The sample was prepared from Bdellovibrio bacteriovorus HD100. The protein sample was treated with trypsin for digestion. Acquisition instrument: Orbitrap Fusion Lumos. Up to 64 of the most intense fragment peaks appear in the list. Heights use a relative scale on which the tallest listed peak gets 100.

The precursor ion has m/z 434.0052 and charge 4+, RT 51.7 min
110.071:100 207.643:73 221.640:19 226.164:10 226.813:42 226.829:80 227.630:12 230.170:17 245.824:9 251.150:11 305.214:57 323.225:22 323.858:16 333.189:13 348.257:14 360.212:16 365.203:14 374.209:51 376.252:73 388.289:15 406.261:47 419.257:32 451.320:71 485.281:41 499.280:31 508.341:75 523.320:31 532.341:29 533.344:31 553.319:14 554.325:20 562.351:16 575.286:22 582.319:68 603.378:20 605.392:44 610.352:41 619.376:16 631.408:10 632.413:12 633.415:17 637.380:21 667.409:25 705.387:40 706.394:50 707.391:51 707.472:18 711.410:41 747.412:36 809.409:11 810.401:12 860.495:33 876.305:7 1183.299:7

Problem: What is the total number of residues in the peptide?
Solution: Peptide length = 10 residues.

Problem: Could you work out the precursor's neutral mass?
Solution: 1731.992 Da, obtained as 4 × (m/z − 1.00728).

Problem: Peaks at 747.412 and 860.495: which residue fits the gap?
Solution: The gap equals 113.083 and corresponds to leucine or isoleucine (L/I), which has a residue mass of 113.084.

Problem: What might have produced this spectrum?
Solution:
1. (tmtpro)-AFSHLHVEGK(tmtpro) (high, 99%)

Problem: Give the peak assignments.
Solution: [(110.07, "imm H"), (226.16, "y1^2"), (251.15, "int(HL)"), (305.21, "cleaved tag"), (333.19, "b6^3"), (348.26, "a1"), (360.21, "y4-17^2"), (365.20, "b4-18^2"), (374.21, "b4^2"), (376.25, "b1"), (451.32, "y1"), (499.28, "b6^2"), (508.34, "y2"), (523.32, "b2"), (610.35, "b3"), (619.38, "y3-18"), (637.38, "y3"), (747.41, "b4"), (860.50, "b5")]

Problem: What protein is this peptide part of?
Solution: Putative helicase/SNF2 family domain protein (Bd1666, Q6MMG5), residues 412 to 421.

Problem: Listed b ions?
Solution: b1, b2, b3, b4, b5 and b6.